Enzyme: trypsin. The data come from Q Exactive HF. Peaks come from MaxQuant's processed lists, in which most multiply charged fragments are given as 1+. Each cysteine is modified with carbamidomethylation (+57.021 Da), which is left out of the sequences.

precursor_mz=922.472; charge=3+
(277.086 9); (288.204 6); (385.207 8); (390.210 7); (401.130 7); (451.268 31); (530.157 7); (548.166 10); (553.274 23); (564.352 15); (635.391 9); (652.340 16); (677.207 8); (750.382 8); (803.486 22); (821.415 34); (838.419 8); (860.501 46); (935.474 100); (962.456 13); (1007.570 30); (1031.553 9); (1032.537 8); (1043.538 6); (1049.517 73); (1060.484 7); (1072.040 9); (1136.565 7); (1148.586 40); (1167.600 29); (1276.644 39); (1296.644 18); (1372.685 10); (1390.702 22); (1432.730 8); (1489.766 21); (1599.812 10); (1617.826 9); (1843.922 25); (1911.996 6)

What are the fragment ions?
390.21 y3, 451.27 int. LSHL, 553.27 y4, 652.34 y5, 821.42 b8, 838.42 y6, 935.47 y7, 1031.55 b10, 1049.52 y8, 1148.59 y9, 1276.64 y10, 1372.69 b14-H2O, 1390.70 b14, 1432.73 y12, 1489.77 b15, 1599.81 b16-H2O, 1617.83 b16

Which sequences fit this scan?
APSDLSHLPISNTGVQVNPWVYSQR - almost certain, 99%

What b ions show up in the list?
b8, b10, b14, b15 and b16.

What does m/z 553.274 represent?
The ion at m/z 553.274 is y4, corresponding to the last 4 residues (YSQR), charge 1+.

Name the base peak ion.
Assignment for m/z 935.474: y7, i.e. the last 7 residues (PWVYSQR), charge 1+.

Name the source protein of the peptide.
Protein leg1b (leg1b, Q4QRF7), residues 37 to 61.